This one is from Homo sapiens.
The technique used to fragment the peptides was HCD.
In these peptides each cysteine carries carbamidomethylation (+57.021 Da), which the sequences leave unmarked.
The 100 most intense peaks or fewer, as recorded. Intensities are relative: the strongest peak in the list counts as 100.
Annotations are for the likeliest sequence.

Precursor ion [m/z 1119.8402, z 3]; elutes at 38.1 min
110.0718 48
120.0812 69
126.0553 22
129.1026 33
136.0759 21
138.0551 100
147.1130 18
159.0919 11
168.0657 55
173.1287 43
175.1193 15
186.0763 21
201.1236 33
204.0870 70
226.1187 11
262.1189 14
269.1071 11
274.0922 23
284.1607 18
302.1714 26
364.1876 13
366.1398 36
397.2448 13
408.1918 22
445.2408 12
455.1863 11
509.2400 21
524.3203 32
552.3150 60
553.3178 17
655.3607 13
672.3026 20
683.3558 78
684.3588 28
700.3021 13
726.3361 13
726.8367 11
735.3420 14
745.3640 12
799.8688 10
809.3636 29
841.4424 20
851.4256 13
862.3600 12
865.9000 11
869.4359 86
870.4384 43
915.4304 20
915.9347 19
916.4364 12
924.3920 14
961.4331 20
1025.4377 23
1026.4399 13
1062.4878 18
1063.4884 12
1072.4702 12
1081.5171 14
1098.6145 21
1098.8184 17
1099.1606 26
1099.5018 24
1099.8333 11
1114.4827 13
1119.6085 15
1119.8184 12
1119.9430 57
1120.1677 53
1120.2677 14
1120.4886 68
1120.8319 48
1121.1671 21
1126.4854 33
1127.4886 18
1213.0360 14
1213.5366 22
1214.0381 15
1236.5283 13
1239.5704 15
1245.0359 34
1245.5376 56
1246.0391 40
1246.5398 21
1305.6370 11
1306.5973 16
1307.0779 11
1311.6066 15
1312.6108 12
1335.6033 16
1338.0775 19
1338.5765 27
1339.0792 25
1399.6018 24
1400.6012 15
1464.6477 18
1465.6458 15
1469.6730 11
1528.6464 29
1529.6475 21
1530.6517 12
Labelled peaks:
y1: 147.1130
y4: 408.1918
y5: 509.2400
y6: 672.3026
y7: 809.3636
y8: 924.3920
y9: 1025.4377
y10: 1126.4854
y11: 1239.5704
y12: 1399.6018
y12++: 700.3021
y13: 1528.6464
y22++: 1245.0359
y23++: 1338.0775
b2: 201.1236
b3: 302.1714
b5: 552.3150
b6: 683.3558
b7: 869.4359
b9: 1081.5171
b11: 1311.6066
b13: 1469.6730
b13++: 735.3420
b15++: 865.9000
b16++: 915.4304
y1-H2O: 129.1026
y5-CH4SO: 445.2408
y7-CH4SO: 745.3640
y9-CH4SO: 961.4331
y10-CH4SO: 1062.4878
y12-CH4SO: 1335.6033
y13-CH4SO: 1464.6477
y22-CH4SO++: 1213.0360
y22-NH3++: 1236.5283
b3-H2O: 284.1607
b4-H2O: 397.2448
b7-H2O: 851.4256
b13-H2O++: 726.3361
b14-H2O++: 799.8688
a2: 173.1287
a5: 524.3203
a6: 655.3607
a7: 841.4424
internal FN: 262.1189
internal HM: 269.1071
internal HMW: 455.1863
imm. H: 110.0718
imm. F: 120.0812
imm. Y: 136.0759
imm. W: 159.0919
b5 M+1: 553.3178
b6 M+1: 684.3588
b13-H2O++ M+1: 726.8367
b7 M+1: 870.4384
b16++ M+1: 915.9347
b16++ M+2: 916.4364
y9 M+1: 1026.4399
y10-CH4SO M+1: 1063.4884
y10 M+1: 1127.4886
y22-CH4SO++ M+1: 1213.5366
y22-CH4SO++ M+2: 1214.0381
y22++ M+1: 1245.5376
y22++ M+2: 1246.0391
y22++ M+3: 1246.5398
b11 M+1: 1312.6108
y23++ M+1: 1338.5765
y23++ M+2: 1339.0792
y12 M+1: 1400.6012
y13-CH4SO M+1: 1465.6458
y13 M+1: 1529.6475
y13 M+2: 1530.6517
Peptide call: SLTLHMWPDTEGTFNVECLTTDHYTGGM(ox)K [99%]
Modifications: oxidation on M28
Theoretical neutral mass: 3356.4788 Da
Precursor mass error: +5.9 ppm
Explained intensity: 67%
Cleavages seen: 20 of 28
Protein match: Ceruloplasmin (CP, P00450)
Protein positions: 682-710
Species: Homo sapiens
Observed mass: 3356.499 Da
Order not shown by the fragments: S1-L2, L4-H5, P8-D9, T10-E11, G12-T13, F14-N15, G26-M28